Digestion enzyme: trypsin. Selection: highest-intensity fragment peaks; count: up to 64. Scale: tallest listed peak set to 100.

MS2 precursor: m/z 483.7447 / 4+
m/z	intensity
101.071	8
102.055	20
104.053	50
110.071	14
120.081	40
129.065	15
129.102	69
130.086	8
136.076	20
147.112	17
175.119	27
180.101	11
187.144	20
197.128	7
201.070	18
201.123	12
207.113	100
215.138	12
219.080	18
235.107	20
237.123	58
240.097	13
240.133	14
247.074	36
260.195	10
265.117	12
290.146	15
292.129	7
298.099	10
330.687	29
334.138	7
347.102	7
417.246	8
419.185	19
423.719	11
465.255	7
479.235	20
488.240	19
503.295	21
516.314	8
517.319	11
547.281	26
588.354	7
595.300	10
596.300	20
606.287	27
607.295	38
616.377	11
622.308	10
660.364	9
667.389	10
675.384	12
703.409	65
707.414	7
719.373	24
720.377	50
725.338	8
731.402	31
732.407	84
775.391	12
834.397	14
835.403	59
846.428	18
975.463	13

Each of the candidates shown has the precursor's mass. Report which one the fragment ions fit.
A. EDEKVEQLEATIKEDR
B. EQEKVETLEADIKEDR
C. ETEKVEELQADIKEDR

Answer: B
Series b and y, matched ions: 6 for A, 12 for B and 10 for C.

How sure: firm
Peaks accounted for: {"101.07": "imm. Q", "102.06": "a1", "175.12": "y1", "240.10": "b2-18", "290.15": "y2", "330.69": "y5^2+", "419.19": "y3", "423.72": "y7^2+", "479.24": "parent-18^4+", "488.24": "y8^2+", "547.28": "y4", "595.30": "y10^2+", "596.30": "b5-18", "660.36": "y5", "725.34": "b6-18", "775.39": "y6", "846.43": "y7", "975.46": "y8"}